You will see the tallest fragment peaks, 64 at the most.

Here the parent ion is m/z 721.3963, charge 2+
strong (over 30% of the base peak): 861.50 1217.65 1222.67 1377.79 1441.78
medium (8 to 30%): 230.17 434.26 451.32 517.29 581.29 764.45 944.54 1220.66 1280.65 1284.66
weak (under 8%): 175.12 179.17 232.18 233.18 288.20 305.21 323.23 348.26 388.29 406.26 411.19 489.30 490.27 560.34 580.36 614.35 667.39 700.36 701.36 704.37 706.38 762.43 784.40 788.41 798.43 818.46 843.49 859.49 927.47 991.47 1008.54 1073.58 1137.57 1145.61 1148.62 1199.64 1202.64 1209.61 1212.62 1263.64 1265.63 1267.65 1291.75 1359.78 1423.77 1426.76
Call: [+304.2071]-EM[+15.9949]PPSEK[+304.2071], high, 99%
Modified residues: a TMTpro tag on the N-terminus, oxidation on M2 and a TMTpro tag on K7 | Theoretical neutral mass: 1440.7780 Da | Mass error: +0.1 ppm | Cleavages seen: 6 of 6 | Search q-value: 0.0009 | Precursor neutral mass: 1440.778 Da | Residues the ladder does not order: none
Interpreted peaks: 305.21 -> whole tag; 406.26 -> a1; 411.19 -> internal-PPSE; 434.26 -> b1; 451.32 -> y1; 517.29 -> b2-CH4SO; 580.36 -> y2; 581.29 -> b2; 614.35 -> b3-CH4SO; 667.39 -> y3; 764.45 -> y4; 798.43 -> b5-CH4SO; 843.49 -> y5-H2O; 861.50 -> y5; 927.47 -> b6-CH4SO; 944.54 -> y6-CH4SO; 991.47 -> b6; 1008.54 -> y6; 1441.78 -> prec

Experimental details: Species: Python bivittatus. Ventricle lysed in SDS buffer, reduced/alkylated, SP3 digestion with Lys-C/trypsin, TMTpro 16-plex labelling, high-pH reversed-phase fractionation into 12 fractions, nano C18 LC on Q Exactive HF-X, HCD MS2 data-dependent top-15. Sample conditions: material: heart ventricle tissue; mixed: pooled feeding timepoints (TMT multiplex). Proteins were subjected to digestion with trypsin. Analysis was carried out on Q Exactive HF-X. Peaks come from MaxQuant's processed lists, in which most multiply charged fragments are given as 1+.